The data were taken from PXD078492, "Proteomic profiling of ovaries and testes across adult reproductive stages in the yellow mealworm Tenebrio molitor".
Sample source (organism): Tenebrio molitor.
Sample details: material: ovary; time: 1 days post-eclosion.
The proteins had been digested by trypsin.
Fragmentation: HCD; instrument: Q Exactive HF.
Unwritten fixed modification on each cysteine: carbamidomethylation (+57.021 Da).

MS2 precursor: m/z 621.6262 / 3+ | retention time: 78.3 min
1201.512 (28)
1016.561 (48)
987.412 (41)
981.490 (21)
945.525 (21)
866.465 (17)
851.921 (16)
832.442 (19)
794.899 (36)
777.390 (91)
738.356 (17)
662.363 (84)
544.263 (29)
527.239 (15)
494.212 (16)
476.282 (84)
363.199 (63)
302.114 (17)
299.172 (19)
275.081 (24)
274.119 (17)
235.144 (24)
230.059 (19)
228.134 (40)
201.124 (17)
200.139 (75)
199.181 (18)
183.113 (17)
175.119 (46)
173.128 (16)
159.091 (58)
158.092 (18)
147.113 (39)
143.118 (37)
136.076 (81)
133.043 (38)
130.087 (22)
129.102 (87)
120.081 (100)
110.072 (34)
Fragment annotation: 175.119 -> y1 | 363.199 -> y3 | 476.282 -> y4 | 662.363 -> y5 | 777.390 -> y6 | 738.356 -> y12(2+) | 794.899 -> y13(2+) | 851.921 -> y14(2+) | 275.081 -> b2 | 544.263 -> b4 | 987.412 -> b8 | 494.212 -> b8(2+) | 1201.512 -> b10 | 158.092 -> y1-NH3 | 527.239 -> b4-NH3 | 133.043 -> a1 | 274.119 -> int(DW-CO) | 302.114 -> int(DW) | 159.091 -> W immonium
Matches:
- CNLRPCEGVDWITSR (confidence 99%)
Mods: only the fixed ones; Chemical formula: C77H123N25O25S2; Calculated mass: 1861.8563 Da; Precursor mass error: +0.2 ppm; Explained intensity: 49%; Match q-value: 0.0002; Protein match: Papilin (GEV33_013109, A0A8J6H7X7); Residues: 980-994; Organism: Tenebrio molitor; Stretches of unproven order: P5-G8, T13-S14
Probably co-isolated: NIALLNESLEK [z=2] - 147.113 -> y1 | 228.134 -> b2 | 299.172 -> b3 | 832.442 -> y7 | 945.525 -> y8 | 1016.561 -> y9